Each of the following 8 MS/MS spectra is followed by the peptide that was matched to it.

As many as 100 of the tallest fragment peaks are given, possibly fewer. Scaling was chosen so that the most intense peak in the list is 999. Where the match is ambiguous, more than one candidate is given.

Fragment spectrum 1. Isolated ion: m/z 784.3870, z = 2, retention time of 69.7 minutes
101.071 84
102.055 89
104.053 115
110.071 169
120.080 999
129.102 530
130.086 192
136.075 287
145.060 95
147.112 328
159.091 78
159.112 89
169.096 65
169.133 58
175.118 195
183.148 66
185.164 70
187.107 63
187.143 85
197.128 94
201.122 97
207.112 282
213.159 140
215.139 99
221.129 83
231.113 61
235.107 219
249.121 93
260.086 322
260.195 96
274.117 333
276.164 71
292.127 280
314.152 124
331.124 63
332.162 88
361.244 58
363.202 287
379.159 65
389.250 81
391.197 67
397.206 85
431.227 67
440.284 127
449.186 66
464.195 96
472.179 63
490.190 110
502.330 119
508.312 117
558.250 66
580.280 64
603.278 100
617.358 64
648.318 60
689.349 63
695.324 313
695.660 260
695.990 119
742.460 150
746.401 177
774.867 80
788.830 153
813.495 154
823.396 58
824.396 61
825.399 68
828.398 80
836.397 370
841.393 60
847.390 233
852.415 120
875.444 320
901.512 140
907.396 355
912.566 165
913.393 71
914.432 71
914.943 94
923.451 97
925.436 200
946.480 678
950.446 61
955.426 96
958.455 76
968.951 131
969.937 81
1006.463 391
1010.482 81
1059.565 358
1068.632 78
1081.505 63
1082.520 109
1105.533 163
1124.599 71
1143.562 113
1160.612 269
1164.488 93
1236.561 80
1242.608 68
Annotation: 175.118 = y1 | 276.164 = y2 | 389.250 = y3 | 502.330 = y4 | 617.358 = y5 | 746.401 = y6 | 875.444 = y7 | 946.480 = y8 | 1059.565 = y9 | 1160.612 = y10 | 145.060 = b2 | 260.086 = b3 | 490.190 = b5-H2O | 603.278 = b6-H2O | 102.055 = imm E | 120.080 = imm F
Ranked matches:
* SGDFTLAEEDILTR as its M+1 isotope (very strong)
Elemental formula: C67H107N17O26
Monoisotopic mass: 1565.7573 Da
Bond coverage: 12 of 13

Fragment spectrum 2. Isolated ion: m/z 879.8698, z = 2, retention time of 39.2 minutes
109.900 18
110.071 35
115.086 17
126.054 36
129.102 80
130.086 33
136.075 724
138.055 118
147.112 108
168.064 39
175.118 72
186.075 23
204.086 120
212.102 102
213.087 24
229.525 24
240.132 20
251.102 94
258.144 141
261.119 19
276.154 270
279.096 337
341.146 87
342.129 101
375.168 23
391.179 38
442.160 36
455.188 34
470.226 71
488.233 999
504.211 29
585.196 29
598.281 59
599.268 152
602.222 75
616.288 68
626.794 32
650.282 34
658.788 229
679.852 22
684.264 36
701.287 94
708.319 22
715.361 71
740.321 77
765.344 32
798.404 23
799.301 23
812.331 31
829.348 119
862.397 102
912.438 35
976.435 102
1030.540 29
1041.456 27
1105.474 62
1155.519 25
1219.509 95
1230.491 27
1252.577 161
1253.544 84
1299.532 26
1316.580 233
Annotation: 147.112 = y1 | 276.154 = y2 | 391.179 = y3 | 488.233 = y4 | 616.288 = y5 | 715.361 = y6 | 862.397 = y7 | 976.435 = y8 | 1105.474 = y9 | 1219.509 = y10 | 1316.580 = y11 | 658.788 = y11++ | 740.321 = y12++ | 279.096 = b2 | 442.160 = b3 | 129.102 = y1-H2O | 130.086 = y1-NH3 | 258.144 = y2-H2O | 470.226 = y4-H2O | 598.281 = y5-H2O | 599.268 = y5-NH3 | 912.438 = y8-CH4SO | 1155.519 = y10-CH4SO | 1252.577 = y11-CH4SO | 1299.532 = y11-NH3 | 626.794 = y11-CH4SO++ | 650.282 = y11-NH3++ | 708.319 = y12-CH4SO++ | 251.102 = a2 | 212.102 = PN internal | 213.087 = PD internal | 341.146 = PNE internal | 342.129 = PDE internal | 375.168 = M(ox)VQ internal | 455.188 = PNEN internal | 602.222 = PNENM(ox) internal | 701.287 = PNENM(ox)V internal | 136.075 = imm Y
Ranked matches:
* YDYPNENM(ox)VQPDEK as its M+1 isotope (very strong)
Elemental formula: C75H108N18O29S
Monoisotopic mass: 1756.7250 Da
Bond coverage: 12 of 13

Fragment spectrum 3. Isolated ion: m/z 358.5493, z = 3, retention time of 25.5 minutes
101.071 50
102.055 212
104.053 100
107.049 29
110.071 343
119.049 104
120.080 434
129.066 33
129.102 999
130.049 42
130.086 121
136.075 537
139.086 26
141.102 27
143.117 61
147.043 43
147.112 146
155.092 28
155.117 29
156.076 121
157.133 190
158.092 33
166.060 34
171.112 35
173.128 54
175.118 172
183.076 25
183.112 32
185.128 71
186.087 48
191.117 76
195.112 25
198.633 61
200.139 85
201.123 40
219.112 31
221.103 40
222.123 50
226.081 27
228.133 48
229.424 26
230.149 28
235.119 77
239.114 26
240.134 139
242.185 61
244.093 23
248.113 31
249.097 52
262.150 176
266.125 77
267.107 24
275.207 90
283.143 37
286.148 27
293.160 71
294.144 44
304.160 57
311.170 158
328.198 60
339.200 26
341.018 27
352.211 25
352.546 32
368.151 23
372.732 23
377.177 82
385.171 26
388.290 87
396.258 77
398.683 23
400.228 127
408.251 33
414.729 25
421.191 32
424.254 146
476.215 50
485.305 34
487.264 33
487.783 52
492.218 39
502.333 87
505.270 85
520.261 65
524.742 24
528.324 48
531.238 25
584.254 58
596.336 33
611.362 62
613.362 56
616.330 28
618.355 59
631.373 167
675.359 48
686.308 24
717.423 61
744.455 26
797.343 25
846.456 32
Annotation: 147.112 = y1 | 275.207 = y2 | 388.290 = y3 | 502.333 = y4 | 631.373 = y5 | 744.455 = y6 | 372.732 = y6++ | 408.251 = y7++ | 129.102 = y1-H2O | 130.086 = y1-NH3 | 485.305 = y4-NH3 | 613.362 = y5-H2O | 240.134 = b2-H2O | 311.170 = b3-H2O | 424.254 = b4-H2O | 102.055 = a1 | 230.149 = a2 | 352.211 = prec-H2O+++ | 352.546 = prec-H2O+++ iso1
Ranked matches:
* EKAIENLKK as its M+1 isotope (very strong)
Elemental formula: C47H85N13O15
Monoisotopic mass: 1071.6288 Da
Bond coverage: 7 of 8

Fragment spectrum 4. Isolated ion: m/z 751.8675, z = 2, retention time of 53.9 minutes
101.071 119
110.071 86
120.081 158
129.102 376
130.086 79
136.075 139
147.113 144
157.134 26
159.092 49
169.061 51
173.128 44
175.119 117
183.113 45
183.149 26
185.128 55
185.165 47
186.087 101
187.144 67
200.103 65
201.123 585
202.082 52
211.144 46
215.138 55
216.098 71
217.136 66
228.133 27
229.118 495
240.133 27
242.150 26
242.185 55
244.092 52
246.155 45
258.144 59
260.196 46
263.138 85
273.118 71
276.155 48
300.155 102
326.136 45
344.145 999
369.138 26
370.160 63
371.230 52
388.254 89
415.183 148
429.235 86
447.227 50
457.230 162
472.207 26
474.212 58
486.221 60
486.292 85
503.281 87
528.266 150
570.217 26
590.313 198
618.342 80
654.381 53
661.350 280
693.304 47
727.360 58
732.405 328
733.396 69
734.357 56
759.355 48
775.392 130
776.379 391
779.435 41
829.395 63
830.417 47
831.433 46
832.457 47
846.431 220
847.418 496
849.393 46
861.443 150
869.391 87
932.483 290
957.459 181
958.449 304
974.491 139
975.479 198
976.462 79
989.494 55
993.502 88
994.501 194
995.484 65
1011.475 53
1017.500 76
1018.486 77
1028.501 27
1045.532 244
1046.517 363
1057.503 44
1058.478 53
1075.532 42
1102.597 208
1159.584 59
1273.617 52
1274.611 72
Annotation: 147.113 = y1 | 260.196 = y2 | 388.254 = y3 | 503.281 = y4 | 590.313 = y5 | 661.350 = y6 | 776.379 = y7 | 847.418 = y8 | 975.479 = y9 | 1046.517 = y10 | 1159.584 = y11 | 1274.611 = y12 | 229.118 = b2 | 344.145 = b3 | 457.230 = b4 | 528.266 = b5 | 727.360 = b7 | 129.102 = y1-H2O | 130.086 = y1-NH3 | 242.185 = y2-H2O | 371.230 = y3-NH3 | 759.355 = y7-NH3 | 829.395 = y8-H2O | 957.459 = y9-H2O | 958.449 = y9-NH3 | 1028.501 = y10-H2O | 326.136 = b3-H2O | 201.123 = a2 | 429.235 = a4 | 157.134 = LA-CO internal | 185.128 = LA internal | 200.103 = AQ internal | 216.098 = DQ-CO internal | 242.150 = QL internal | 244.092 = DQ internal | 300.155 = DLA internal | 101.071 = imm Q
Ranked matches:
* DLDLAQAN(deam)ASDQLK (very strong)
Elemental formula: C62H103N17O26
Monoisotopic mass: 1501.7260 Da
Precursor error: -3.7 ppm
Bond coverage: 12 of 13

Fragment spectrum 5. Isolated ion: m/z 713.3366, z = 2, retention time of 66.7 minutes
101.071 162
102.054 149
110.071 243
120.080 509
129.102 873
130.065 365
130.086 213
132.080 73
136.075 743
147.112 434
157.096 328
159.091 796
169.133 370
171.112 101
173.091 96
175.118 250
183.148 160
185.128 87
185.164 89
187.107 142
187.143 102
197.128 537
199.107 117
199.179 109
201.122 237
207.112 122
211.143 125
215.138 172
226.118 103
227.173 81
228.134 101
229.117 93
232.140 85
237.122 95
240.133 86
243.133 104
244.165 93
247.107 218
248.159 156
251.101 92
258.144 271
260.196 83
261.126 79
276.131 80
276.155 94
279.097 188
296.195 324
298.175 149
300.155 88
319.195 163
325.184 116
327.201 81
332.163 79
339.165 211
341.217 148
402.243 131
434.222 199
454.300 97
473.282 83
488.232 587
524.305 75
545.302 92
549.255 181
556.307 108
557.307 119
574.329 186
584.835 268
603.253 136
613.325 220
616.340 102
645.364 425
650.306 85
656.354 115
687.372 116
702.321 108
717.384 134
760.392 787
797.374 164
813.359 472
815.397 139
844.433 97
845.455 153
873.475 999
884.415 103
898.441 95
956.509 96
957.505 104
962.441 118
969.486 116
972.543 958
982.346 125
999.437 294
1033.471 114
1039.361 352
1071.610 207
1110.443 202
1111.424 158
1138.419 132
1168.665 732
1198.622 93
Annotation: 147.112 = y1 | 276.155 = y2 | 488.232 = y4 | 603.253 = y5 | 702.321 = y6 | 815.397 = y7 | 962.441 = y8 | 1033.471 = y9 | 279.097 = b2 | 129.102 = y1-H2O | 130.086 = y1-NH3 | 258.144 = y2-H2O | 898.441 = y8-CH4SO | 969.486 = y9-CH4SO | 251.101 = a2 | 102.054 = imm E | 136.075 = imm Y
Ranked matches:
* YDIAM(ox)LVDPDEK as its M+1 isotope (strong)
Elemental formula: C62H97N13O23S
Monoisotopic mass: 1423.6541 Da
Bond coverage: 9 of 11

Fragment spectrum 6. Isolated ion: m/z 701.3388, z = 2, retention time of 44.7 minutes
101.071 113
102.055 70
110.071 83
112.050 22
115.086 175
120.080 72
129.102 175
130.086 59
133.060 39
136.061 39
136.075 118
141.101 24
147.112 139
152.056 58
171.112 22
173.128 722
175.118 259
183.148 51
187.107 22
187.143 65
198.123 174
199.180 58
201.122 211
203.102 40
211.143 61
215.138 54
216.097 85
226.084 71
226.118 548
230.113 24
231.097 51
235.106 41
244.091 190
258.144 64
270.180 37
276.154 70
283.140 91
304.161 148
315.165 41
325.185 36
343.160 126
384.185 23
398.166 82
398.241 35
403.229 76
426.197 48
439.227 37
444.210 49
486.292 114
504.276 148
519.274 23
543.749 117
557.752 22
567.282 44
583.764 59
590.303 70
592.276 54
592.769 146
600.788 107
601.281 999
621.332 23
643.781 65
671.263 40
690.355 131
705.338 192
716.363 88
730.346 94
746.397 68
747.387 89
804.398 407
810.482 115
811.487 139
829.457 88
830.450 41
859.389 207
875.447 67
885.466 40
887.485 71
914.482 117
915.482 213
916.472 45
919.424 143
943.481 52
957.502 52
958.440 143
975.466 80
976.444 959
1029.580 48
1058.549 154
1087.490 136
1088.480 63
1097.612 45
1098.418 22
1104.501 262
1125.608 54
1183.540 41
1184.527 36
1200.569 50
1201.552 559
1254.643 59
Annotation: 175.118 = y1 | 304.161 = y2 | 403.229 = y3 | 504.276 = y4 | 690.355 = y5 | 804.398 = y6 | 919.424 = y7 | 976.444 = y8 | 1104.501 = y9 | 1201.552 = y10 | 601.281 = y10++ | 201.122 = b2 | 958.440 = y8-H2O | 543.749 = y9-H2O++ | 1183.540 = y10-H2O | 1184.527 = y10-NH3 | 592.276 = y10-H2O++ | 592.769 = y10-NH3++ | 173.128 = a2 | 270.180 = a3 | 198.123 = PQ-CO internal | 226.118 = PQ internal | 283.140 = PQG internal | 325.185 = VPQ internal | 398.166 = PQGN(deam) internal | 101.071 = imm Q | 102.055 = imm E
Ranked matches:
* TVPQGN(deam)NWTVER (very strong)
Elemental formula: C60H92N18O21
Monoisotopic mass: 1400.6684 Da
Precursor error: -3.8 ppm
Bond coverage: 10 of 11

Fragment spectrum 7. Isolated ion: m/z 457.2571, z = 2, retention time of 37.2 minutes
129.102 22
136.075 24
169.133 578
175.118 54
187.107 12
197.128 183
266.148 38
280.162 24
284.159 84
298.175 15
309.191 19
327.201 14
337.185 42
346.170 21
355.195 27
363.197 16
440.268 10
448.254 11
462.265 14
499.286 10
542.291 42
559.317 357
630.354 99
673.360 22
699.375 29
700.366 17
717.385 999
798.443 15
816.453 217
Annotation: 175.118 = y1 | 363.197 = y3 | 462.265 = y4 | 559.317 = y5 | 280.162 = y5++ | 630.354 = y6 | 717.385 = y7 | 816.453 = y8 | 197.128 = b2 | 284.159 = b3 | 355.195 = b4 | 346.170 = y3-NH3 | 542.291 = y5-NH3 | 699.375 = y7-H2O | 798.443 = y8-H2O | 266.148 = b3-H2O | 337.185 = b4-H2O | 169.133 = a2 | 327.201 = a4 | 448.254 = prec-H2O++ | 187.107 = VS internal | 298.175 = PVT internal
Ranked matches:
* PVSAPVTSR (very strong)
Elemental formula: C39H68N12O13
Monoisotopic mass: 912.5029 Da
Precursor error: -3.5 ppm
Bond coverage: 7 of 8

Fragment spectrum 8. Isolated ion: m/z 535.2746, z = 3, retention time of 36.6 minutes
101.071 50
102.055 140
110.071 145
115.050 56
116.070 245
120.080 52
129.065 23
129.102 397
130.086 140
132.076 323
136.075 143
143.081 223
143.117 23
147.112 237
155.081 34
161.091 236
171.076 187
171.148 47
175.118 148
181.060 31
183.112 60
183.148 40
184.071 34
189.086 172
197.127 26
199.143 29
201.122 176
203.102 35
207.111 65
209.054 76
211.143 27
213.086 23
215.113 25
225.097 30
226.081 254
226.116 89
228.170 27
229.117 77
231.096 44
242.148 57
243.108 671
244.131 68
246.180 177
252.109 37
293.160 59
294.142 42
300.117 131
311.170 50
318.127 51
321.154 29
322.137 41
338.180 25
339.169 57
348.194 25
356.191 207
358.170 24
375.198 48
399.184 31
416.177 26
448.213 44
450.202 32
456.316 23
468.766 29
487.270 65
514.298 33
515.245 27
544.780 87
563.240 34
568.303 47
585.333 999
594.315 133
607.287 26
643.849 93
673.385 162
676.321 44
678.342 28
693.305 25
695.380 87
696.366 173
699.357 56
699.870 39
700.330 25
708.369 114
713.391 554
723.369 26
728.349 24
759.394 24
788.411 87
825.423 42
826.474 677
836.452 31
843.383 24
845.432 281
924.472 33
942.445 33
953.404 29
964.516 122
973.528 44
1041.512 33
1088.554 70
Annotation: 147.112 = y1 | 246.180 = y2 | 673.385 = y6 | 788.411 = y7 | 845.432 = y8 | 973.528 = y9 | 487.270 = y9++ | 1088.554 = y10 | 544.780 = y10++ | 594.315 = y11++ | 643.849 = y12++ | 708.369 = y13++ | 189.086 = b2 | 318.127 = b3 | 129.102 = y1-H2O | 130.086 = y1-NH3 | 228.170 = y2-H2O | 171.076 = b2-H2O | 300.117 = b3-H2O | 399.184 = b4-H2O | 161.091 = a2 | 358.170 = KGN(deam)G internal | 416.177 = DKGN(deam) internal | 101.071 = imm Q | 102.055 = imm E
Ranked matches:
* STEVVDKGN(deam)GQLEVK (very strong)
Elemental formula: C67H114N18O27
Monoisotopic mass: 1602.8101 Da
Precursor error: -5.1 ppm
Bond coverage: 10 of 14

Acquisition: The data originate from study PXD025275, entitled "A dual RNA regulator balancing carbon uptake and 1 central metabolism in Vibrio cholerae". Taxonomy: Vibrio cholerae O1 biovar El Tor str. N16961. Sample details: material: cell lysate immunoprecipitate; genotype: wild type with SPA-tagged vcdP over-expression plasmid; treatment: anti-FLAG pull-down; medium: LB; time: mid-log phase. The protein sample was treated with trypsin for digestion. The spectra come from Q Exactive Plus, and fragmentation was by HCD.